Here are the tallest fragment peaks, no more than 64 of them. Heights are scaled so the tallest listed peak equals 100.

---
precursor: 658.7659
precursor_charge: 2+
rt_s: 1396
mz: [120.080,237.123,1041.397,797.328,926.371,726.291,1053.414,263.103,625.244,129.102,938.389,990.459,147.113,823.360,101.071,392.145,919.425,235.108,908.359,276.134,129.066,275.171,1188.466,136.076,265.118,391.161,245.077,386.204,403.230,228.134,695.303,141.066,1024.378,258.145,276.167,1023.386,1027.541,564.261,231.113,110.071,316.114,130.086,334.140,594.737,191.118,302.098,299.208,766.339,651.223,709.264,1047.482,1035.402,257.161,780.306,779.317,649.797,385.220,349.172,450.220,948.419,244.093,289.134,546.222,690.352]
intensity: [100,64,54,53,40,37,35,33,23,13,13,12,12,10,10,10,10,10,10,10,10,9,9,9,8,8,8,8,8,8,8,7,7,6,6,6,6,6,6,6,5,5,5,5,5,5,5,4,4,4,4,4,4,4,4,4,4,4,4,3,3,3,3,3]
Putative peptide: GAFDEATC[+119.0041]QQK
Posterior probability: 90%
Could also be: none
Mods: cysteinylation on C8; Theoretical neutral mass: 1315.5173 Da; Precursor error: -0.0 ppm; Explained intensity: 66%; Cleavages seen: 9 of 10; Protein match: Small ribosomal subunit protein bS16 (rpsP, A0A2A6ECG5); Taxon: Prevotella intermedia; Measured neutral mass: 1315.517 Da; Residues whose order the peaks leave open: G1-A2
Peak labels:
101.07,a2
120.08,imm. F
129.07,b2
129.10,y1-H2O
130.09,y1-NH3
147.11,y1
235.11,int(FD-CO)
245.08,int(DE)
257.16,y2-H2O
258.15,y2-NH3
263.10,int(FD)
275.17,y2
276.13,b3
316.11,int(DEA)
334.14,int(AFD)
385.22,y3-H2O
386.20,y3-NH3
391.16,b4
392.15,int(FDE)
403.23,y3
594.74,y9++
625.24,y4
709.26,y5-NH3
726.29,y5
779.32,y6-H2O
780.31,y6-NH3
797.33,y6
908.36,y7-H2O
926.37,y7
1023.39,y8-H2O
1024.38,y8-NH3
1041.40,y8
1188.47,y9

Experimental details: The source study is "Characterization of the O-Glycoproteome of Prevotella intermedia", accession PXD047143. Sample source (organism): Prevotella intermedia ATCC 25611 = DSM 20706. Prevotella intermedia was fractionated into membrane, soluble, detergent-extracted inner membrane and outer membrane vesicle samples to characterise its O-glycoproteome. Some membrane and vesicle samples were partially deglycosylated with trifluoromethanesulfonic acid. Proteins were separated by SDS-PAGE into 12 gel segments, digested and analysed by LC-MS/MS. The proteins were cleaved with trypsin. Tandem mass spectra were obtained on Orbitrap Fusion Lumos.